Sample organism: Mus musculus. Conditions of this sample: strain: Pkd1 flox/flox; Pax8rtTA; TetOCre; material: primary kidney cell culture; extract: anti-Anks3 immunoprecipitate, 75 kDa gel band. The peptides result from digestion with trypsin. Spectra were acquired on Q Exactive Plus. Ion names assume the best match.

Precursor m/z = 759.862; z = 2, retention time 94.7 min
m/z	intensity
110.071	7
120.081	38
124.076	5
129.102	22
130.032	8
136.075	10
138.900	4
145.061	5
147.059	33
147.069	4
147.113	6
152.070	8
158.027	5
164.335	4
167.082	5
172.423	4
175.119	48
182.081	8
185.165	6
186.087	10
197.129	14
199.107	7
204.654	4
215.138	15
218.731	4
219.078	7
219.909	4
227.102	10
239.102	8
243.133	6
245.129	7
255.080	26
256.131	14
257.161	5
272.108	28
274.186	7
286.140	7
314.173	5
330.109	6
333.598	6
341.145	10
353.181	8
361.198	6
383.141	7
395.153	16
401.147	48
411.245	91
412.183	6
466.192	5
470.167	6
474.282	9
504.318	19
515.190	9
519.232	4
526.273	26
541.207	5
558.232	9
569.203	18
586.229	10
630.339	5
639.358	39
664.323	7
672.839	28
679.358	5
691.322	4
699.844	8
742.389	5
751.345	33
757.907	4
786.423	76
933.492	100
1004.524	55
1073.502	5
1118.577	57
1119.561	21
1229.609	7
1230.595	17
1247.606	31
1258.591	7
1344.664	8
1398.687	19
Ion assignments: 175.119 = y1, 274.186 = y2, 411.245 = y3, 526.273 = y4, 639.358 = y5, 786.423 = y6, 933.492 = y7, 1004.524 = y8, 1118.577 = y9, 1247.606 = y10, 1344.664 = y11, 672.839 = y11++, 272.108 = b2, 401.147 = b3, 515.190 = b4, 586.229 = b5, 257.161 = y2-NH3, 1229.609 = y10-H2O, 1230.595 = y10-NH3, 664.323 = y11-NH3++, 383.141 = b3-H2O, 569.203 = b5-NH3, 147.059 = a1, 558.232 = a5, 751.345 = parent-NH3++, 186.087 = NA internal, 199.107 = PE-CO internal, 227.102 = PE internal, 341.145 = PEN internal, 412.183 = PENA internal, 110.071 = H immonium, 120.081 = F immonium
Proposed peptide: C[Propionamide]PENAFFLDHVR
Chance of being right: 90%
Other possibilities: nothing close
Modifications: propionamide on C1; Molecular formula: C68H99N19O19S; Share of listed intensity explained: 69%; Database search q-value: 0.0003; From protein: Unconventional myosin-Ic (Myo1c, Q9WTI7); Observed mass: 1517.709 Da; Residues whose order the peaks leave open: none